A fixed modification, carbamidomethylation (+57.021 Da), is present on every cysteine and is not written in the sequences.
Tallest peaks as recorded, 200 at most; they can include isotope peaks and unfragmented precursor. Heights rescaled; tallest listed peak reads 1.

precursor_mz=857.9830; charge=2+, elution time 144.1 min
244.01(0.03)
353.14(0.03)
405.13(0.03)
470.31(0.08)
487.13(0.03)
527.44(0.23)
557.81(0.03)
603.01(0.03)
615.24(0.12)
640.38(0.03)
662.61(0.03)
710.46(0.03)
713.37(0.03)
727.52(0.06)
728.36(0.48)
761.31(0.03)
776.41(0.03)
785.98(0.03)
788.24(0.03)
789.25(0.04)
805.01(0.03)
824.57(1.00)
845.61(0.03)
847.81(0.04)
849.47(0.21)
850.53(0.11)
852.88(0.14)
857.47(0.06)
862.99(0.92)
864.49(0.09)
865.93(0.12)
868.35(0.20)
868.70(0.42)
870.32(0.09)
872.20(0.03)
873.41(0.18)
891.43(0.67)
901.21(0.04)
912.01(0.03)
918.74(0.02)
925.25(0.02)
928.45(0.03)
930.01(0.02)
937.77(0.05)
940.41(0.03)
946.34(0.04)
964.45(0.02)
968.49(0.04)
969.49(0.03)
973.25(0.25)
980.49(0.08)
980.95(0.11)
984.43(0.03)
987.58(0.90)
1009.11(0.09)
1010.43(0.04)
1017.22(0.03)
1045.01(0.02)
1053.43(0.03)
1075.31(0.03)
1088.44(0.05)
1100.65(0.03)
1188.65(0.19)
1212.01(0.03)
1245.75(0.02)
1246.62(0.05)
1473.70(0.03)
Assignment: LQEEDIYPSLGPLLK, near certain, 99%
Monoisotopic mass: 1713.9189 Da | Precursor mass error: +19.0 ppm | Intensity explained: 50% | Bond coverage: 8 of 14 | From protein: Cupin 2 conserved barrel domain protein (dsmv_1310, S7V9D0) | Neutral mass: 1713.951 Da | Residues the ladder does not order: L1-Q2, E3-D5, P12-K15
Fragment annotation: 470.31 = y(4) | 527.44 = y(5) | 640.38 = y(6) | 727.52 = y(7) | 824.57 = y(8) | 987.58 = y(9) | 1100.65 = y(10) | 1473.70 = y(13) | 615.24 = b(5) | 728.36 = b(6) | 891.43 = b(7) | 1188.65 = b(10) | 1245.75 = b(11) | 353.14 = b(3)-H2O | 873.41 = b(7)-H2O

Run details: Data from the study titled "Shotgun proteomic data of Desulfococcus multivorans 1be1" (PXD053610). The biological source of the sample is Desulfococcus multivorans DSM 2059. Cell pellets lysed in urea/thiourea buffer, reduced (DTT), alkylated (iodoacetamide), trypsin in-solution digest; nanoLC trap-column with 25 cm C18, 240-min gradient; captive spray ESI, amaZon speed ETD ion trap, positive mode, top-20 MS/MS. Sample conditions: strain: 1be1 (DSM 2059); material: cells; extract: whole-cell lysate, tryptic digest (soluble proteins, shotgun). The peptides come from proteins digested with trypsin. Instrument for these spectra: Bruker Daltonics amaZon series. Fragment m/z values are accurate only to about 0.5.